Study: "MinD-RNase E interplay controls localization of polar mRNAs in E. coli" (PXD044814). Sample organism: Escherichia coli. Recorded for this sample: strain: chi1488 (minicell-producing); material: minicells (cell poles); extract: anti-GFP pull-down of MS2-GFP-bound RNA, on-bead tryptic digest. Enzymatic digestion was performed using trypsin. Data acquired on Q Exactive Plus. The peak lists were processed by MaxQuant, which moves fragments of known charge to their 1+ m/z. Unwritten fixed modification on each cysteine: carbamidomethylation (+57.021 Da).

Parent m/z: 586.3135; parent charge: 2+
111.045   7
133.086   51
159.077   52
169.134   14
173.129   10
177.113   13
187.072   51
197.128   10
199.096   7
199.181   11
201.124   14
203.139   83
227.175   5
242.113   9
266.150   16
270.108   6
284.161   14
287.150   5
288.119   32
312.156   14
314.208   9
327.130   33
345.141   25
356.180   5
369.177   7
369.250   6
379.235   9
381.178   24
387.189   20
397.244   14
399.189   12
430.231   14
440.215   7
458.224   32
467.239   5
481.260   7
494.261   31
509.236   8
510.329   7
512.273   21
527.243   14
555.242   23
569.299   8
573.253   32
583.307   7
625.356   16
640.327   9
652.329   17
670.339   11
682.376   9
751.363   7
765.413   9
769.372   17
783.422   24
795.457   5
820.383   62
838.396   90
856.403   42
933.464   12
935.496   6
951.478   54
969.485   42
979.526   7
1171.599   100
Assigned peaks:
203.139  y2 +IA
187.072  b2 +DA
288.119  b3 +T
345.141  b4 +G
458.224  b5 +I
573.253  b6 +D
769.372  b8 +PV
856.403  b9 +S
969.485  b10 +L
270.108  b3-H2O
327.130  b4-H2O
440.215  b5-H2O
555.242  b6-H2O
751.363  b8-H2O
838.396  b9-H2O
951.478  b10-H2O
159.077  a2
430.231  a5
169.134  int. PV-CO
173.129  int. SL-CO
197.128  int. PV
199.181  int. LI-CO
201.124  int. SL
227.175  int. LI
266.150  int. PVS-H2O
284.161  int. PVS
312.156  int. DPV
314.208  int. SLI
387.189  int. TGID
397.244  int. PVSL
399.189  int. DPVS
510.329  int. PVSLI
Sequence: DATGIDPVSLIA, 0.99
Modifications: none
Matched intensity: 60%
Cleavages seen: 8 of 11
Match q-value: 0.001
Protein: Large ribosomal subunit protein uL4 (rplD, P60725)
Residues: 171-182
Taxon: Escherichia coli
Neutral mass: 1170.612 Da
Termini: one end was not made by the enzyme
Order not shown by the fragments: D1-A2, P7-V8, I11-A12